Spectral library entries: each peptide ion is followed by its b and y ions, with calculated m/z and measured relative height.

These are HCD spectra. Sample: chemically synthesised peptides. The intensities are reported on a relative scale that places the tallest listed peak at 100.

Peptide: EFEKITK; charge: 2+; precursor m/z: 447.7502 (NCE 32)
147.113 ... 92% = y1; 245.173 ... 3% = y4++; 248.160 ... 100% = y2; 277.118 ... 16% = b2;
309.695 ... 3% = y5++; 361.245 ... 67% = y3; 383.229 ... 36% = y6++; 489.340 ... 48% = y4;
618.382 ... 76% = y5; 647.340 ... 11% = b5; 748.388 ... 17% = b6; 765.451 ... 13% = y6

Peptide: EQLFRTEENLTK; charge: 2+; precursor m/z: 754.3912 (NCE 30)
147.113 ... 61% = y1; 248.160 ... 100% = y2; 258.108 ... 29% = b2; 361.245 ... 18% = y3;
371.193 ... 9% = b3; 475.287 ... 23% = y4; 517.251 ... 8% = b8++; 569.299 ... 2% = y9++;
574.273 ... 39% = b9++; 604.330 ... 15% = y5; 625.841 ... 9% = y10++; 630.815 ... 17% = b10++;
674.362 ... 10% = b5; 681.338 ... 23% = b11++; 689.870 ... 35% = y11++; 733.373 ... 3% = y6;
775.410 ... 2% = b6; 834.420 ... 11% = y7; 904.452 ... 24% = b7; 990.521 ... 7% = y8;
1033.495 ... 43% = b8; 1137.590 ... 14% = y9; 1147.538 ... 81% = b9; 1250.674 ... 15% = y10;
1260.622 ... 68% = b10; 1361.670 ... 47% = b11

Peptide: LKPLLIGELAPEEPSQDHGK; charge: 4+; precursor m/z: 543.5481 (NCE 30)
147.113 ... 4% = y1; 204.134 ... 3% = y2; 242.186 ... 6% = b2; 336.159 ... 1% = y6++;
339.239 ... 3% = b3; 341.193 ... 6% = y3; 375.172 ... 15% = y10+++; 384.685 ... 8% = y7++;
398.851 ... 3% = y11+++; 432.781 ... 2% = b8++; 449.207 ... 1% = y8++; 452.323 ... 5% = b4;
456.220 ... 3% = y4; 513.728 ... 3% = y9++; 562.254 ... 100% = y10++; 565.407 ... 14% = b5;
584.279 ... 3% = y5; 597.773 ... 23% = y11++; 644.002 ... 1% = y18+++; 654.315 ... 3% = y12++;
671.311 ... 3% = y6; 678.491 ... 3% = b6; 735.513 ... 2% = b7; 747.347 ... 8% = y14++;
768.363 ... 31% = y7; 803.889 ... 2% = y15++; 864.555 ... 14% = b8; 897.406 ... 7% = y8;
977.639 ... 3% = b9; 1026.449 ... 5% = y9; 1123.501 ... 16% = y10

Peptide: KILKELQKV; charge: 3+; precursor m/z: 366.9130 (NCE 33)
118.086 ... 35% = y1; 242.186 ... 59% = b2; 244.166 ... 3% = y4++; 246.181 ... 100% = y2;
306.708 ... 1% = b5++; 355.270 ... 28% = b3; 363.250 ... 8% = b6++; 372.734 ... 25% = y6++;
374.240 ... 21% = y3; 427.279 ... 3% = b7++; 429.276 ... 21% = y7++; 483.365 ... 3% = b4;
485.818 ... 8% = y8++; 487.324 ... 28% = y4; 616.366 ... 31% = y5; 744.461 ... 42% = y6;
853.551 ... 5% = b7; 857.545 ... 14% = y7

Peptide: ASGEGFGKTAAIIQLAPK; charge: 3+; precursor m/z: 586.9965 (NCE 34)
147.113 ... 12% = y1; 159.076 ... 32% = b2; 216.098 ... 3% = b3; 244.166 ... 100% = y2;
315.203 ... 30% = y3; 335.218 ... 5% = y6++; 345.140 ... 6% = b4; 391.760 ... 1% = y7++;
402.162 ... 1% = b5; 418.201 ... 1% = b9++; 427.279 ... 1% = y8++; 428.287 ... 19% = y4;
453.719 ... 2% = b10++; 489.238 ... 2% = b11++; 545.780 ... 1% = b12++; 549.230 ... 3% = b6;
556.345 ... 30% = y5; 577.369 ... 3% = y11++; 605.880 ... 6% = y12++; 606.252 ... 1% = b7;
666.351 ... 1% = b14++; 669.429 ... 50% = y6; 679.414 ... 5% = y13++; 707.924 ... 21% = y14++;
722.893 ... 1% = b15++; 734.347 ... 3% = b8; 772.446 ... 5% = y15++; 782.513 ... 19% = y7;
800.956 ... 28% = y16++; 835.394 ... 6% = b9; 844.473 ... 17% = y17++; 853.551 ... 18% = y8;
906.432 ... 9% = b10; 924.588 ... 13% = y9; 977.469 ... 16% = b11; 1025.635 ... 18% = y10;
1090.553 ... 8% = b12; 1153.730 ... 2% = y11; 1203.637 ... 1% = b13; 1210.752 ... 3% = y12;
1331.695 ... 1% = b14; 1444.779 ... 2% = b15

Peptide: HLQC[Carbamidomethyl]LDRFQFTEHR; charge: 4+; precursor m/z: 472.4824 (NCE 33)
156.593 ... 13% = y2++; 175.119 ... 48% = y1; 251.150 ... 56% = b2; 270.123 ... 3% = b4++;
271.638 ... 4% = y4++; 312.178 ... 96% = y2; 379.209 ... 17% = b3; 441.220 ... 60% = y3;
462.229 ... 26% = b7++; 535.764 ... 32% = b8++; 539.240 ... 34% = b4; 542.268 ... 64% = y4;
560.786 ... 9% = y8++; 599.793 ... 100% = b9++; 618.299 ... 42% = y9++; 673.327 ... 16% = b10++;
674.841 ... 21% = y10++; 689.337 ... 21% = y5; 754.857 ... 15% = y11++; 767.350 ... 4% = b6;
818.886 ... 3% = y12++